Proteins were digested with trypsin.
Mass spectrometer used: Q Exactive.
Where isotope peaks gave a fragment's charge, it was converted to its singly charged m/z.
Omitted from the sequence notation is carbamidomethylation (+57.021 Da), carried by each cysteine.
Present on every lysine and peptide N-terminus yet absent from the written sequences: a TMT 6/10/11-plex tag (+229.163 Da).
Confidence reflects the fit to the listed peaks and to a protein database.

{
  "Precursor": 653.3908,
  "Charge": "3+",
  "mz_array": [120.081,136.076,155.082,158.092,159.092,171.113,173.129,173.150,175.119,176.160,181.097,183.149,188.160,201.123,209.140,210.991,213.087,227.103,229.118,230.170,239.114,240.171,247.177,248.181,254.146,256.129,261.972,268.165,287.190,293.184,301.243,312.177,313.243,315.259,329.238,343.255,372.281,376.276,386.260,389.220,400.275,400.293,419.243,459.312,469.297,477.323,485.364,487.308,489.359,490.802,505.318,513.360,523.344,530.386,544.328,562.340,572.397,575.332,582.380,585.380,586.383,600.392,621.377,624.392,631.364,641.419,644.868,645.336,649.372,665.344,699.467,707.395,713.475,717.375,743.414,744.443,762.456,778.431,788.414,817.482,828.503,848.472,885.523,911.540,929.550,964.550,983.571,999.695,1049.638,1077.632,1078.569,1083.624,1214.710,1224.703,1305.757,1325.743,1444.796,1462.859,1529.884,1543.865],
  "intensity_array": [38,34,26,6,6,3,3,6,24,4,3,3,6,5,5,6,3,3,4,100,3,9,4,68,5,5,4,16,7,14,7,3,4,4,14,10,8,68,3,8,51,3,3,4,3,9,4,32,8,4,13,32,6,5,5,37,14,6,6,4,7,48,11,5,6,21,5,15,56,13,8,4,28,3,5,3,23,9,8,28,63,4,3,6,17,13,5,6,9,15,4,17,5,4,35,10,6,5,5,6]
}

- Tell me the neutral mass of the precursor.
  Take the m/z, subtract 1.00728, multiply what remains by 3, and you get 1957.151 Da.

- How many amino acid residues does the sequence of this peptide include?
  15 residues long.

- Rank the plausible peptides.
  GISIIDTPGILSGEK - secure

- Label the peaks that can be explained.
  {"376.276": "y1", "505.318": "y2", "562.340": "y3", "649.372": "y4", "762.456": "y5", "287.190": "b1", "400.275": "b2", "487.308": "b3", "600.392": "b4", "713.475": "b5", "828.503": "b6", "929.550": "b7", "1083.624": "b9", "544.328": "y3-H2O", "631.364": "y4-H2O", "744.443": "y5-H2O", "469.297": "b3-H2O", "582.380": "b4-H2O", "911.540": "b7-H2O", "372.281": "a2", "459.312": "a3", "572.397": "a4", "256.129": "TPG internal", "268.165": "PGI internal", "230.170": "tag ion"}

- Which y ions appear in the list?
  y1, y2, y3, y4 and y5.

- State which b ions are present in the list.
  b1, b2, b3, b4, b5, b6, b7 and b9.

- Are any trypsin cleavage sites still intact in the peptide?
  The peptide contains none.

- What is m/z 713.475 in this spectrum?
  The m/z 713.475 peak is b5, meaning the first 5 residues (GISII), charge 1+.